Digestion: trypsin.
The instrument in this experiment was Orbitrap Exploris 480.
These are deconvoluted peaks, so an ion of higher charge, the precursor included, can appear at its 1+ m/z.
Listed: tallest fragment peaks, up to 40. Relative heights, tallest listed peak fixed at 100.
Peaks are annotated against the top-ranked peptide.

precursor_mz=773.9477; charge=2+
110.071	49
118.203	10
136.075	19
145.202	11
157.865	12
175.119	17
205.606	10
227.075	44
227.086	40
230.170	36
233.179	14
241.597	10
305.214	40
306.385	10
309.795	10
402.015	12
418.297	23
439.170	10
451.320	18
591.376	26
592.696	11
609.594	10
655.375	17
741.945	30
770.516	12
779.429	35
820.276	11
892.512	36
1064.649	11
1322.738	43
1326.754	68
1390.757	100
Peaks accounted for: 451.320 (y1 +K[TMTpro]) | 655.375 (y3 +GM[Oxidation]) | 418.297 (b1 +[TMTpro]-L) | 779.429 (b4 +TME) | 892.512 (b5 +I) | 591.376 (y3-CH4SO) | 741.945 (parent-CH4SO(2+)) | 305.214 (cleaved tag)
Interpretation: [TMTpro]-LTMEIGM[Oxidation]K[TMTpro] [95%]
Monoisotopic mass: 1545.8756 Da; Error: +3.4 ppm; Explained intensity: 28%; Bond coverage: 4 of 7; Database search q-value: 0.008; Observed mass: 1545.881 Da